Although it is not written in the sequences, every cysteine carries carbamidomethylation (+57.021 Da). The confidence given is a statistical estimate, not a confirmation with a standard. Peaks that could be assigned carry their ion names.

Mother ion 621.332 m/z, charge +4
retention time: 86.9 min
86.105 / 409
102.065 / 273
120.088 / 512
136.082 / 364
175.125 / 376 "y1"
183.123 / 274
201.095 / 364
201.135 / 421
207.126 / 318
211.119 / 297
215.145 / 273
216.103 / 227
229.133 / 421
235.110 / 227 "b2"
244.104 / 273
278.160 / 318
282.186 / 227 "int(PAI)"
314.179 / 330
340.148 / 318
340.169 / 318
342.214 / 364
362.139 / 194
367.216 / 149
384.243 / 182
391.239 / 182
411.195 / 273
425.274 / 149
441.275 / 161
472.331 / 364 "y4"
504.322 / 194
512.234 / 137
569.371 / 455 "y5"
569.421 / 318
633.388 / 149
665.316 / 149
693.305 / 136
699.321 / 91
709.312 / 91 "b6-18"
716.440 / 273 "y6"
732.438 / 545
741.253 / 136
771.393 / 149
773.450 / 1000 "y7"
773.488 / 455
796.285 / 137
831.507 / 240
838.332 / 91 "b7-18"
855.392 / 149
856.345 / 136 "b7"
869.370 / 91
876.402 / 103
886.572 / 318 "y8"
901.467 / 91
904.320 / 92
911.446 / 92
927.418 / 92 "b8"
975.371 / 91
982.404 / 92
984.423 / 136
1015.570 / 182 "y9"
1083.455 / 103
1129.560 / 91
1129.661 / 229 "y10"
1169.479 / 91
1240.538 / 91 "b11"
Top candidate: YAYSELEALEAINEIGFPAIIR
Probability correct: 0.99
Mods: none
Molecular formula: C115H176N26O35
Calculated monoisotopic mass: 2481.2791 Da
Cleavages seen: 12 of 21
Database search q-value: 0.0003
Observed mass: 2481.299 Da
Stretches of unproven order: Y1-A2, Y3-E7, L9-A11, A19-I21

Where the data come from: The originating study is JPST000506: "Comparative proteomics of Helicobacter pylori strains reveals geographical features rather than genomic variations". Recorded for this sample: organism: Helicobacter pylori. Proteins were proteolysed with trypsin.